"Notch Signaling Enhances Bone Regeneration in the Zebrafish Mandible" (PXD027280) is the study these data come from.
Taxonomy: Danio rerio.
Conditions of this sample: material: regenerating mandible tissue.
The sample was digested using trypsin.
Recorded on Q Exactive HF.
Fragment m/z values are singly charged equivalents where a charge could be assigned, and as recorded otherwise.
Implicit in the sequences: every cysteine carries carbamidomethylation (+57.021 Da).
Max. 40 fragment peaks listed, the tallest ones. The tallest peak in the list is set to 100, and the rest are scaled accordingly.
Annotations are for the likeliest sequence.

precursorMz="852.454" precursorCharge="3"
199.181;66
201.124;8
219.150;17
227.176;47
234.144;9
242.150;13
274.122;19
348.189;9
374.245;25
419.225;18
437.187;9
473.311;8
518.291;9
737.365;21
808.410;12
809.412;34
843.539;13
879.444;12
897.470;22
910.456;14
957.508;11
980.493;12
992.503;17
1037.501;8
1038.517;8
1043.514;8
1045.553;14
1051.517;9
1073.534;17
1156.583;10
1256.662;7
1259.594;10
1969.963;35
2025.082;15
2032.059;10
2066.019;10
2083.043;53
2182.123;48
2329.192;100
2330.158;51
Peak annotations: a2 199.181; b2 227.176; y2 234.144; y3 348.189; b3 374.245; y4 419.225; b4 473.311; y5 518.291; y7 809.412; b7 843.539; y8 910.456; y9 1073.534; y20-NH3++ 1156.583; y11 1259.594; y17 1969.963; y18-NH3 2066.019; y18 2083.043; y19 2182.123; y20 2329.192
Rank 1: LIFVITRPQDIGEYTYQVANSK 99%
Calculated mass: 2554.3431 Da; Matched intensity: 64%; Taxon: Danio rerio; Order taken from the database: T6-R7, P8-I11, G12-E13, Y16-Q17, S21-K22